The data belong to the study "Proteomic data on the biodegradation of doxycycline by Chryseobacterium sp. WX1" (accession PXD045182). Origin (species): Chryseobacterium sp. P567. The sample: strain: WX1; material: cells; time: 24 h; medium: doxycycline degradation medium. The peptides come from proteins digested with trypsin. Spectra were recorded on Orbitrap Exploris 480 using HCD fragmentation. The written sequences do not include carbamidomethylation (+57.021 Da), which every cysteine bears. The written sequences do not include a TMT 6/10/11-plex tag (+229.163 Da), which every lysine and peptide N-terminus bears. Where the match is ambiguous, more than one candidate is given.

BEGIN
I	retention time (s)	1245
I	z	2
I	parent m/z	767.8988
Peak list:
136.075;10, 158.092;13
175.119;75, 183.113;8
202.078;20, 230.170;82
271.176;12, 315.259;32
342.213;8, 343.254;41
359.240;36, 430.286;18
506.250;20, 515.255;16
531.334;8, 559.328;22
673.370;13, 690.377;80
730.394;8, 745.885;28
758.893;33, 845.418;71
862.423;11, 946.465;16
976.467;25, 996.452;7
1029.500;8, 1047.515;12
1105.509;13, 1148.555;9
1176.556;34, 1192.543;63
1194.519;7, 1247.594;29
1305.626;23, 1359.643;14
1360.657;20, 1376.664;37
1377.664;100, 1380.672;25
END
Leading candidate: LSENGDTTEALR [high, 99%]
Modifications: only the fixed ones
Formula: C60[13C]4H108N17[15N]O25
Monoisotopic mass: 1533.7838 Da
Error: -0.5 ppm
Explained intensity: 70%
Cleavages seen: 11 of 11
Order not fixed by the main ion series: none
Ion assignments:
158.092	y1-NH3
175.119	y1
230.170	intact tag
271.176	y2-NH3
315.259	a1
342.213	y3-NH3
343.254	b1
359.240	y3
430.286	b2
531.334	a3
559.328	b3
673.370	b4
690.377	y6
730.394	b5
758.893	parent-H2O++
845.418	b6
862.423	y8
946.465	b7
976.467	y9
1029.500	b8-H2O
1047.515	b8
1105.509	y10
1148.555	a9
1176.556	b9
1192.543	y11
1247.594	b10